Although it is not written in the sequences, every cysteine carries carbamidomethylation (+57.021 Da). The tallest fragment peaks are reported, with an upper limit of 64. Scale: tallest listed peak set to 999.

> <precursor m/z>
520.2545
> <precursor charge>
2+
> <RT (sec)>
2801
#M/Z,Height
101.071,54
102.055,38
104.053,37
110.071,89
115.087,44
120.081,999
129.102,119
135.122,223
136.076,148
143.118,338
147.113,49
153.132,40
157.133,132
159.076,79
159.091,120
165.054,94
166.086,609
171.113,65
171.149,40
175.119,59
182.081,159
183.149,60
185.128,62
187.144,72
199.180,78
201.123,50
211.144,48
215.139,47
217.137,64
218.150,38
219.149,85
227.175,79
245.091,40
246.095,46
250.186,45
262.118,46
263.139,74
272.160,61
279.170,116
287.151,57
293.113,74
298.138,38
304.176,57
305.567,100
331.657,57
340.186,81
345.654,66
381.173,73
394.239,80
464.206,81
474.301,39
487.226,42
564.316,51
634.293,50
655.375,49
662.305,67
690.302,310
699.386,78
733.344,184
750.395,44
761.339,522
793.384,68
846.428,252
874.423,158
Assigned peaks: y1 +F (166.086), y2 +L (279.170), b2 +FR (304.176), b3 +C (464.206), b5 +PE (690.302), b5^2 (345.654), b6 +A (761.339), b6^2 (381.173), b7 +L (874.423), b2-NH3 (287.151), a5 (662.305), a6 (733.344), a7 (846.428), internal AL-CO (157.133), internal AL (185.128), internal PEA (298.138), imm E (102.055), imm F (120.081)
Candidate: FRCPEALF
Confidence: 50%
Also possible: FRCPEAIF 50%
These differ only by I and L, which have the same mass.
Observed mass: 1038.494 Da

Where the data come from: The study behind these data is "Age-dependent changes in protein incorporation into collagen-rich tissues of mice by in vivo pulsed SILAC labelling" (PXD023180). This sample is of Mus musculus origin. Experimental condition: treatment: pulsed SILAC heavy lysine diet. Digestion enzyme: trypsin. These are HCD spectra.